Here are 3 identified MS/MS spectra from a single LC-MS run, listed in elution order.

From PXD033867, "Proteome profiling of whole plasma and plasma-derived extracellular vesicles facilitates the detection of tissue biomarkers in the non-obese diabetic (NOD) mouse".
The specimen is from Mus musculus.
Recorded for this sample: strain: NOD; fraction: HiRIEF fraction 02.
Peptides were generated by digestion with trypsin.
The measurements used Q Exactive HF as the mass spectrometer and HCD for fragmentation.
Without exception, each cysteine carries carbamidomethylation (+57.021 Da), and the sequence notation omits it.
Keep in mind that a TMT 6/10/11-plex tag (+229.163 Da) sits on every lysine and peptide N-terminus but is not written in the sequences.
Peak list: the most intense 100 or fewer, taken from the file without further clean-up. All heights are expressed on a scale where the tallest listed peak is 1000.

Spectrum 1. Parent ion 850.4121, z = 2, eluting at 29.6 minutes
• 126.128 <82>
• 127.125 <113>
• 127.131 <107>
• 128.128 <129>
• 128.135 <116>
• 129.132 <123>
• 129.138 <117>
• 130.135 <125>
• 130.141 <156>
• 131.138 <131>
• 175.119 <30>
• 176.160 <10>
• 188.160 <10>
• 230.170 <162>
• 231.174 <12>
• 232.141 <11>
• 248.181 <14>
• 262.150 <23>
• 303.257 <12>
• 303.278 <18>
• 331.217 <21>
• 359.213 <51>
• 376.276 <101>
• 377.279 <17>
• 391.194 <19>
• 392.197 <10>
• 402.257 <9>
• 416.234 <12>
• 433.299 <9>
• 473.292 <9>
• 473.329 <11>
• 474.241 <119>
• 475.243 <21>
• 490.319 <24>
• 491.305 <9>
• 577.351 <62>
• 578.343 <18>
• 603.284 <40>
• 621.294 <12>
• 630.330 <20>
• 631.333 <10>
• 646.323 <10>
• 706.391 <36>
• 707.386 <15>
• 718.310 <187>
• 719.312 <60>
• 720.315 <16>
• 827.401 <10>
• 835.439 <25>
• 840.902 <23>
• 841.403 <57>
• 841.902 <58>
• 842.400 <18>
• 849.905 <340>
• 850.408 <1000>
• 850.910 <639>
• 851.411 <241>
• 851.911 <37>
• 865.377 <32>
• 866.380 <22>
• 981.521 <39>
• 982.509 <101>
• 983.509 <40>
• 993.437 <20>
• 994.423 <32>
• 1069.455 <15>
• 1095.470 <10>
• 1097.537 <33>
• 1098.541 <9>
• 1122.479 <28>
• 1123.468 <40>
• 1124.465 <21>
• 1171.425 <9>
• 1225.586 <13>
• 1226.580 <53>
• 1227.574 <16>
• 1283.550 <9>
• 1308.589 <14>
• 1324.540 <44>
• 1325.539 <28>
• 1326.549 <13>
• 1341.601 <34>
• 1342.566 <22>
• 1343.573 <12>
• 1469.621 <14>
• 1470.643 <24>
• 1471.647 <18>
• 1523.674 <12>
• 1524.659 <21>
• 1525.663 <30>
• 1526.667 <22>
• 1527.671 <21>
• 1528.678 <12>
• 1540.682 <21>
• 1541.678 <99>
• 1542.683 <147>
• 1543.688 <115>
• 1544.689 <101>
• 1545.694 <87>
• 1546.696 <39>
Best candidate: EDEDFQ[+0.9840]ESNK (99%)
Mods: deamidation on Q6
Annotation: prec^2 = 850.408, prec^2 isotope = 850.910, prec^2 2nd isotope = 851.411, b(4) = 718.310, intact tag = 230.170, reporter = 130.141, reporter = 131.138, reporter = 128.128, reporter = 130.135, reporter = 129.132, b(2) = 474.241, reporter = 129.138, reporter = 128.135, reporter = 127.125, reporter = 127.131, y(1) = 376.276, y(6) = 982.509, reporter = 126.128, y(3) = 577.351, b(4) isotope = 719.312, prec-18^2 isotope = 841.902, prec-18^2 = 841.403, y(8) = 1226.580, b(1) = 359.213, b(9) = 1324.540, b(7) = 1123.468, y(6) isotope = 983.509, b(3) = 603.284, prec^2 3rd isotope = 851.911, y(4) = 706.391, y(9) = 1341.601, y(7) = 1097.537, b(5) = 865.377, b(6) = 994.423, b(9) isotope = 1325.539, y(5) = 835.439, y(2) = 490.319, b(5) isotope = 866.380, b(7) isotope = 1124.465, b(2) isotope = 475.243, a(1) = 331.217, prec-18^2 2nd isotope = 842.400, y(1) isotope = 377.279, b(4) 2nd isotope = 720.315, y(8) isotope = 1227.574, b(9) 2nd isotope = 1326.549, intact tag isotope = 231.174, a(7) = 1095.470, y(7) isotope = 1098.541, y(2)-17 = 473.292

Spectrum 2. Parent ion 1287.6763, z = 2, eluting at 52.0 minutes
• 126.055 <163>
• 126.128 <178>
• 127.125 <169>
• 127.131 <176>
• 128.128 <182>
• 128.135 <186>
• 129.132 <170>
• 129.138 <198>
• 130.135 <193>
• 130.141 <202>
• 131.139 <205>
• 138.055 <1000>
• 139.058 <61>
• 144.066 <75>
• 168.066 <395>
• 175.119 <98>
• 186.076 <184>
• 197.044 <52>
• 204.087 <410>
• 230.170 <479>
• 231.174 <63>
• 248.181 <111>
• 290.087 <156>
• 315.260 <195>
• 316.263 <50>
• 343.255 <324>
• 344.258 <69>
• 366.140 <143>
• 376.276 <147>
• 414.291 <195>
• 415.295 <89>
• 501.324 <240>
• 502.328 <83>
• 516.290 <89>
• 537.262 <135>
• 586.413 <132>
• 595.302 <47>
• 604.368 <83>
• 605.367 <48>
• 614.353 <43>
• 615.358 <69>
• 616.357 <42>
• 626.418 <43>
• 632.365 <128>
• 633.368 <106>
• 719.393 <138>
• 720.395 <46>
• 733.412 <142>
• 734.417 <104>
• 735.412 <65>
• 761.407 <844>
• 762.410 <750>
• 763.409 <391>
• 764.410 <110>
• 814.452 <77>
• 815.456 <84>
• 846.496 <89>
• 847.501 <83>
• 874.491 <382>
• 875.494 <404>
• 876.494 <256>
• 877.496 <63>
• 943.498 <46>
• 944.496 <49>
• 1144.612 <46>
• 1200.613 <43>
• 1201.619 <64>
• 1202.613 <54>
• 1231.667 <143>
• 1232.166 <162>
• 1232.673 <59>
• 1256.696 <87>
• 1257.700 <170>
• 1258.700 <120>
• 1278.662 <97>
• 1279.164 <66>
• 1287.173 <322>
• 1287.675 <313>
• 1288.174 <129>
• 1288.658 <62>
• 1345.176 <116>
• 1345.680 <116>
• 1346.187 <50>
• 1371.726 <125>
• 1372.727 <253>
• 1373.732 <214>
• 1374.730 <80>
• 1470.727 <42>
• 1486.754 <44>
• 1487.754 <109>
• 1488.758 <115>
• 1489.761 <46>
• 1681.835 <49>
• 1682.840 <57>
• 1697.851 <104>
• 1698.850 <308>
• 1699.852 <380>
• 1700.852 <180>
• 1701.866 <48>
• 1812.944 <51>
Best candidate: IASMEIPNDDITVEQAVGLGNR with an M+3 precursor (99%)
Mods: only the fixed ones
Annotation: b(5) = 761.407, b(5) isotope = 762.410, intact tag = 230.170, b(6) isotope = 875.494, b(5) 2nd isotope = 763.409, b(6) = 874.491, y(16) 2nd isotope = 1699.852, b(1) = 343.255, y(16) isotope = 1698.850, b(6) 2nd isotope = 876.494, y(13) isotope = 1372.727, b(3) = 501.324, y(13) 2nd isotope = 1373.732, reporter = 131.139, reporter = 130.141, reporter = 129.138, a(1) = 315.260, b(2) = 414.291, reporter = 130.135, reporter = 128.135, reporter = 128.128, y(16) 3rd isotope = 1700.852, reporter = 126.128, reporter = 127.131, y(12) isotope = 1257.700, reporter = 129.132, reporter = 127.125, a(5) = 733.412, b(4) = 632.365, y(13) = 1371.726, y(12) 2nd isotope = 1258.700, y(14) 2nd isotope = 1488.758, b(5) 3rd isotope = 764.410, y(14) isotope = 1487.754, b(4) isotope = 633.368, a(5) isotope = 734.417, y(16) = 1697.851, y(1) = 175.119, b(2) isotope = 415.295, a(6) = 846.496, y(5) = 516.290, y(12) = 1256.696, y(8) isotope = 815.456, b(3) isotope = 502.328, a(4) = 604.368, a(6) isotope = 847.501, y(13) 3rd isotope = 1374.730, y(8) = 814.452, b(1) isotope = 344.258, y(6) = 615.358, b(9) isotope = 1201.619, b(6) 3rd isotope = 877.496, intact tag isotope = 231.174, b(9) 2nd isotope = 1202.613, a(1) isotope = 316.263, y(9) isotope = 944.496, a(4) isotope = 605.367, y(9) = 943.498, y(14) 3rd isotope = 1489.761, y(14) = 1486.754, b(9) = 1200.613, b(4)-18 = 614.353, y(6) isotope = 616.357

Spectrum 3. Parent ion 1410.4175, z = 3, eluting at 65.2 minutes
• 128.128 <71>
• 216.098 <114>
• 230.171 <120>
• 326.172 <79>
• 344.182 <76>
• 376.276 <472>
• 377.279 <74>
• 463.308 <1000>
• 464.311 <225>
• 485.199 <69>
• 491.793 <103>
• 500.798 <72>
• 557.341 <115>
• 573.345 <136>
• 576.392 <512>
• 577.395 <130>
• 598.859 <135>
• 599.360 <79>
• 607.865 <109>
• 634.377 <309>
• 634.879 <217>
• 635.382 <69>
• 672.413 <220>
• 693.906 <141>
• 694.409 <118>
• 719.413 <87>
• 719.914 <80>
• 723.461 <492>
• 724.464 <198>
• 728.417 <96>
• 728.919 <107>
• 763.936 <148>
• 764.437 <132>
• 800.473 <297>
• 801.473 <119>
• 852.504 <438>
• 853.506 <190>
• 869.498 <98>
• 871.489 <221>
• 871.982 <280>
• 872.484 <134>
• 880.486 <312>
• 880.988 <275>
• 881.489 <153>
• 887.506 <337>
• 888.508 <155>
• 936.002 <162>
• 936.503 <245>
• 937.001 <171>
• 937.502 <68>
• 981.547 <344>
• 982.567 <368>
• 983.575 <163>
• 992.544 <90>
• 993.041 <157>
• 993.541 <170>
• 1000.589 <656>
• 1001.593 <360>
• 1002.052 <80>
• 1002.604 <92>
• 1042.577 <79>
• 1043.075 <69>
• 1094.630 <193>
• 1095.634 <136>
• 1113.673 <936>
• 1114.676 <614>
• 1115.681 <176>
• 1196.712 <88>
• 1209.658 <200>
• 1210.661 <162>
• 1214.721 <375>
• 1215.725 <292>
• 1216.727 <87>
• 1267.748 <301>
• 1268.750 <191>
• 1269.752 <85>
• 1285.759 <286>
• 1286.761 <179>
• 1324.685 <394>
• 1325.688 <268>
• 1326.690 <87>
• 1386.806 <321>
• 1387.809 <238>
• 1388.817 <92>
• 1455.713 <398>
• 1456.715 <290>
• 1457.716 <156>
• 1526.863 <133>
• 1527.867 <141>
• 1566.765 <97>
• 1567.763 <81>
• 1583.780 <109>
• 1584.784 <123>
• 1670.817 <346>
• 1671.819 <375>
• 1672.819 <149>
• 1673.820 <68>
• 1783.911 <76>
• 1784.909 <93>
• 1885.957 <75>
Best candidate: LTEVQSIITATSANTELVLETLSQMDDLEEFLSK with an M+2 precursor (99%)
Mods: only the fixed ones
Annotation: y(2) = 463.308, b(8) = 1113.673, b(7) = 1000.589, b(8) isotope = 1114.676, y(3) = 576.392, y(4) = 723.461, y(1) = 376.276, y(5) = 852.504, y(10) = 1455.713, y(9) = 1324.685, b(9) = 1214.721, y(12) isotope = 1671.819, b(7) isotope = 1001.593, y(12) = 1670.817, y(6) = 981.547, b(6) = 887.506, b(11) = 1386.806, b(10)-18 = 1267.748, b(5) = 800.473, b(9) isotope = 1215.725, y(10) isotope = 1456.715, b(10) = 1285.759, y(9) isotope = 1325.688, b(11) isotope = 1387.809, y(2) isotope = 464.311, b(4) = 672.413, y(8) = 1209.658, y(4) isotope = 724.464, y(7) = 1094.630, b(10)-18 isotope = 1268.750, y(5) isotope = 853.506, b(10) isotope = 1286.761, b(8) 2nd isotope = 1115.681, y(8) isotope = 1210.661, y(10) 2nd isotope = 1457.716, b(6) isotope = 888.508, y(12) 2nd isotope = 1672.819, b(13)-18 isotope = 1527.867, b(3) = 573.345, y(7) isotope = 1095.634, b(13)-18 = 1526.863, y(3) isotope = 577.395, y(11) isotope = 1584.784, intact tag = 230.171, b(5) isotope = 801.473, int(QS) = 216.098, y(11) = 1583.780, b(6)-18 = 869.498, y(11)-17 = 1566.765, y(13) isotope = 1784.909, b(7) 2nd isotope = 1002.604, b(11) 2nd isotope = 1388.817, b(9)-18 = 1196.712, b(9) 2nd isotope = 1216.727, y(9) 2nd isotope = 1326.690, b(10)-18 2nd isotope = 1269.752, y(11)-17 isotope = 1567.763, int(TEL-18) = 326.172, y(13) = 1783.911, int(TEL) = 344.182, y(1) isotope = 377.279, reporter = 128.128, y(12) 3rd isotope = 1673.820